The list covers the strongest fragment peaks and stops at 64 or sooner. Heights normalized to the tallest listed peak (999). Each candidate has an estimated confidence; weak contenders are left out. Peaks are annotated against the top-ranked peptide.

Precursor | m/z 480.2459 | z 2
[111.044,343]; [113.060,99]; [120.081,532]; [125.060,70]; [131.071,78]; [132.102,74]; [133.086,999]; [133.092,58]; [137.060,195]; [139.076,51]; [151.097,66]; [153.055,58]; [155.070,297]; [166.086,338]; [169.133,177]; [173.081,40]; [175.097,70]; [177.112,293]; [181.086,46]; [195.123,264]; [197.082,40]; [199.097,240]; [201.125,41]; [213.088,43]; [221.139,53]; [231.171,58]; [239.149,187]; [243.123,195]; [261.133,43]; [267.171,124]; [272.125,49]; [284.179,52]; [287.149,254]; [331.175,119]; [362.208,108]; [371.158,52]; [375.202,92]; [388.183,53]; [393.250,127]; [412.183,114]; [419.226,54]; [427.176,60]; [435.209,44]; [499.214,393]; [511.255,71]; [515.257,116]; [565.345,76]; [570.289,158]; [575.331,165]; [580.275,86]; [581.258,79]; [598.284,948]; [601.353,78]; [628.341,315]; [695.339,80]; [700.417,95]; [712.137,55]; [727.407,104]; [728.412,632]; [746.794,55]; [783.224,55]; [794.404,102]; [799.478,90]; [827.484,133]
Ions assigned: 120.081 [imm. F], 166.086 [y1], 272.125 [a3], 362.208 [y3], 371.158 [b4], 412.183 [internal PDAQ], 499.214 [b5], 511.255 [internal PDAQV], 570.289 [a6], 580.275 [b6-H2O], 581.258 [b6-NH3], 598.284 [b6], 695.339 [b7], 794.404 [b8]
Peptide matches: {"SPDAQVPVF": "85%", "HHHSVPVF": "10%"}
PTMs: none; Elemental formula: C44H66N10O14; Monoisotopic mass: 958.4760 Da; Matched intensity: 30%; Cleavages seen: 5 of 8; Protein: Protein sel-1 homolog 1 (SEL1L, Q9UBV2); Protein positions: 698-706

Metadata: Organism(s): Homo sapiens. Sample conditions: material: primary tumor tissue (rectum); clinical group: rectum adenocarcinoma; extract: HLA class I peptides (W6/32 immunoprecipitation). Sample preparation did not include digestion with a protease. Spectra were acquired on Orbitrap Ascend.